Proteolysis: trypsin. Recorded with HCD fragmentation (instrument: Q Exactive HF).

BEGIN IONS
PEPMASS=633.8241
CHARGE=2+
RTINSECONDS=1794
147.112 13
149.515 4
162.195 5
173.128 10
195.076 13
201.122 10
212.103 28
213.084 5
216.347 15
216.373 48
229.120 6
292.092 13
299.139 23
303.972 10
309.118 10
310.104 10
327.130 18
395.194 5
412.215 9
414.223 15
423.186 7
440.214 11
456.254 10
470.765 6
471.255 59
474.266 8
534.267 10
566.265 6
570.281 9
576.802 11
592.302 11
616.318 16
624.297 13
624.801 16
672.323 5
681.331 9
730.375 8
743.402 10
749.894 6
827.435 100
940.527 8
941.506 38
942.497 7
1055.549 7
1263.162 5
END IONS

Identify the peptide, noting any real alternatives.
NPDLPNAAQAQK
Assignment confidence: 99%

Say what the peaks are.
827.435 = y8, 212.103 = b2, 299.139 = a3, 327.130 = b3, 414.223 = y8++, 147.112 = y1, 195.076 = b2-NH3, 576.802 = y11++, 440.214 = b4, 309.118 = b3-H2O, 201.122 = internal DL-CO, 310.104 = b3-NH3, 456.254 = y4-H2O, 940.527 = y9, 730.375 = y7, 474.266 = y4, 423.186 = b4-NH3, 1055.549 = y10, 229.120 = internal DL, 470.765 = y9++, 213.084 = internal PD